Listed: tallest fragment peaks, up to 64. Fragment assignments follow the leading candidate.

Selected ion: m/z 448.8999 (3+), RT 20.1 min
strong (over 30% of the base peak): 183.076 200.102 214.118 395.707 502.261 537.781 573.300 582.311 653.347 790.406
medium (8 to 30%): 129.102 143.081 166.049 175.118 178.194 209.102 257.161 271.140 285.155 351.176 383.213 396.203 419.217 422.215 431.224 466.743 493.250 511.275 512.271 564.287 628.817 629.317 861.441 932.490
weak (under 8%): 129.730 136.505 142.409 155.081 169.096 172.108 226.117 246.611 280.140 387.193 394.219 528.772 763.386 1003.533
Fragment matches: 175.118: y1 | 383.213: y3 | 511.275: y4 | 582.311: y5 | 653.347: y6 | 790.406: y7 | 395.707: y7(2+) | 861.441: y8 | 431.224: y8(2+) | 932.490: y9 | 466.743: y9(2+) | 502.261: y10(2+) | 537.781: y11(2+) | 573.300: y12(2+) | 200.102: b2 | 271.140: b3 | 763.386: b9 | 387.193: y7-NH3(2+) | 628.817: y13-NH3(2+) | 183.076: b2-NH3 | 172.108: a2 | 143.081: int AA | 209.102: int AH | 214.118: int AAA | 280.140: int AAH | 285.155: int AAAA | 351.176: int AAAH | 629.317: y13-NH3(2+) M+1
Match: AQAAAAAHAAQAHR, confident
Modified residues: none | Elemental formula: C55H89N23O17 | Intensity explained: 82% | Source protein: Phosphatidylinositol 4-kinase type 2-alpha (PI4K2A, Q9BTU6) | Precursor neutral mass: 1343.678 Da | Termini: one end was not made by the enzyme

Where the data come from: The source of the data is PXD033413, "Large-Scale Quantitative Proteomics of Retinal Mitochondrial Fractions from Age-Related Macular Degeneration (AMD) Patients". The sample was taken from Homo sapiens. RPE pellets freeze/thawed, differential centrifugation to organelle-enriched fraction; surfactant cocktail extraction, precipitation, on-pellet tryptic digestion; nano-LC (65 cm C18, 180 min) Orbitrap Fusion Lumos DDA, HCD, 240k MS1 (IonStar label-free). Conditions of this sample: material: retinal pigment epithelium, organelle-enriched fraction; clinical group: no AMD (Minnesota Grading System stage 1). Digestion protease: trypsin. Data were collected on Orbitrap Fusion Lumos.